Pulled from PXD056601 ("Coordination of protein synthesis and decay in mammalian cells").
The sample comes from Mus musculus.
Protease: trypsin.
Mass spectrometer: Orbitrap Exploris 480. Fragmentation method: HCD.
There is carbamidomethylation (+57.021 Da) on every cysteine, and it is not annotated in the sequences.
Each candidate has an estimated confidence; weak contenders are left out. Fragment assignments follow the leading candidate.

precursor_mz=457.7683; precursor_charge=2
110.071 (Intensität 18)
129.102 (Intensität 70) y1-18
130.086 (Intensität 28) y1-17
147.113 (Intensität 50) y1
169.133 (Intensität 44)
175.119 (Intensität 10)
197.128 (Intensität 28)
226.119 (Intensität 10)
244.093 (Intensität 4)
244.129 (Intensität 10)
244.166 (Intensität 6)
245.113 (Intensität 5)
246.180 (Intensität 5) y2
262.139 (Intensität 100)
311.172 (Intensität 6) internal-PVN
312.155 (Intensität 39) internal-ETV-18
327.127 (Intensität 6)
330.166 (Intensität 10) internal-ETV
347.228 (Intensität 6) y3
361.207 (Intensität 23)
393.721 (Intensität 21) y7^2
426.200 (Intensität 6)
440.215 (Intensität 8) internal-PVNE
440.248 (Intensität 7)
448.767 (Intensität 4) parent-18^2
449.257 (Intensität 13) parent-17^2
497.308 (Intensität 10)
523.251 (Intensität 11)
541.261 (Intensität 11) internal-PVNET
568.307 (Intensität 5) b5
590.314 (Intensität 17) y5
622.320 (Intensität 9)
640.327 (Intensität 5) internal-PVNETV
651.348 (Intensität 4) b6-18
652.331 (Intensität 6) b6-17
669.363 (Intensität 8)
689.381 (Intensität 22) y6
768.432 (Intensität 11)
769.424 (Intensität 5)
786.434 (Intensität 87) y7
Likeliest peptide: KPVNETVK - secure
Calculated monoisotopic mass: 913.5233 Da
Matched intensity: 56%
Bond coverage: 6 of 7
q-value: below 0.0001
From protein: Replication factor C subunit 1 (Rfc1, P35601)
Residues: 15-22
Order not shown by the fragments: N4-E5